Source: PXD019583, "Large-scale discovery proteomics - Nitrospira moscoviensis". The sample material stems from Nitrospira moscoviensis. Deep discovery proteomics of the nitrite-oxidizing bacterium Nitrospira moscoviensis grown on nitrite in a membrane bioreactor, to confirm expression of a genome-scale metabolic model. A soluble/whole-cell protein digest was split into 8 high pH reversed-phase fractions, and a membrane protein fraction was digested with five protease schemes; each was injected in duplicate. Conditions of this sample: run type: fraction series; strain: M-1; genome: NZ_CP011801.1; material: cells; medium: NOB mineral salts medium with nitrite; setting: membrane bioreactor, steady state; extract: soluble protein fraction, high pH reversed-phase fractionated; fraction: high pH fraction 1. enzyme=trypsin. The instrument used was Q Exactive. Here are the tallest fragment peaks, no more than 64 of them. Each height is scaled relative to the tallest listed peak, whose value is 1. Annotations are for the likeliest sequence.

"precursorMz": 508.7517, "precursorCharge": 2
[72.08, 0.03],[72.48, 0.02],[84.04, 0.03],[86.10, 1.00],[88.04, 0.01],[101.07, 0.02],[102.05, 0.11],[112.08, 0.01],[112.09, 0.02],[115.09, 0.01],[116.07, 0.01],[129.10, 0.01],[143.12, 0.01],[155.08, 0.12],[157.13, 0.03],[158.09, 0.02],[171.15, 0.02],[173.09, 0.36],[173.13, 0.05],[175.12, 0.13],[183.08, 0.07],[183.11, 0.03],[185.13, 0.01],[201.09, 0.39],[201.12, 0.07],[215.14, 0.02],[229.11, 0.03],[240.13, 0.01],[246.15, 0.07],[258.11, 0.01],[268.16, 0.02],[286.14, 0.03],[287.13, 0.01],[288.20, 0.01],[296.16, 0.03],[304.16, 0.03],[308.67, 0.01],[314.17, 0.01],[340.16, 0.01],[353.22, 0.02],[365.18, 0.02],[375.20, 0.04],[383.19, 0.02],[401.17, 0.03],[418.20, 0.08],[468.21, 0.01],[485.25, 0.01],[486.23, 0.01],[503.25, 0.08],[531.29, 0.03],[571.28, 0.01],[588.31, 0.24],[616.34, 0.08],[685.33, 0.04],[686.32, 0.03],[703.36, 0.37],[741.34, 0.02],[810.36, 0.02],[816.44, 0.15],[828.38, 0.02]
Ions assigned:
  86.10 imm. L/I
  201.09 b2
  173.09 a2
  588.31 y5
  175.12 y1
  102.05 a1
  418.20 y3
  183.08 b2-H2O
  201.12 LN(deam)-CO internal
  685.33 y6-H2O
  157.13 AL-CO internal
  84.04 imm. E-H2O
  286.14 LN(deam)G internal
  531.29 y4
  229.11 LN(deam) internal
  296.16 b3-H2O
  304.16 y2
  158.09 y1-NH3
  112.09 imm. R-NH3
  571.28 y5-NH3
  185.13 AL internal
  287.13 y2-NH3
  314.17 b3
  468.21 b5-H2O
Putative peptide: EALN(deam)GLNER
Probability correct: 99%
Close rivals: none
Modified residues: deamidation on N4; Elemental formula: C41H69N13O17; Monoisotopic mass: 1015.4934 Da; Source protein: Putative Tol-Pal system protein YbgF (Modular protein) (NITMOv2_3694, A0A0K2GGL8); Taxon: Nitrospira moscoviensis